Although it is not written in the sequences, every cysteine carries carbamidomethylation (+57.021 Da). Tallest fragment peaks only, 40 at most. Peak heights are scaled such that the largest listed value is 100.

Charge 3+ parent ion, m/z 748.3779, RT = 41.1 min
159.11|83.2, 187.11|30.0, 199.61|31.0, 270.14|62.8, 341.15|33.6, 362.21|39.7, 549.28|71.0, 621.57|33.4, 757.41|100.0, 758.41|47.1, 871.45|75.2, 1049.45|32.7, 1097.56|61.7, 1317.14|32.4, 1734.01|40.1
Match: SVTVFQEQLNPENPQAVNTK
Reliability: 90%
Monoisotopic mass: 2242.1230 Da; Error: -4.9 ppm; Backbone bonds with an ion: 5 of 19; Species: Caenorhabditis elegans; Measured neutral mass: 2242.112 Da; Residues whose order the peaks leave open: S1-V2, T3-N10, P11-E12, P14-V17, N18-K20
Fragment matches:
ion	m/z
a(2)	159.11
b(2)	187.11
b(3)-18	270.14
y(3)	362.21
y(10)^2	549.28
y(7)	757.41
y(8)	871.45
y(10)	1097.56

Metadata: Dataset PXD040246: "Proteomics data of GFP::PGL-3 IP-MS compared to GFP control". Organism of origin: Caenorhabditis elegans. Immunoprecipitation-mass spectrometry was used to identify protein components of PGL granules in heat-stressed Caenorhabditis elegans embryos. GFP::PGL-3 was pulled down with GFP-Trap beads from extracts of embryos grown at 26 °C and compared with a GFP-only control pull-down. Sample details: material: embryos; treatment: heat stress (26 °C); extract: GFP-Trap immunoprecipitation. Enzymatic digestion was performed using trypsin. MS/MS on Orbitrap Exploris 480, fragmentation by HCD.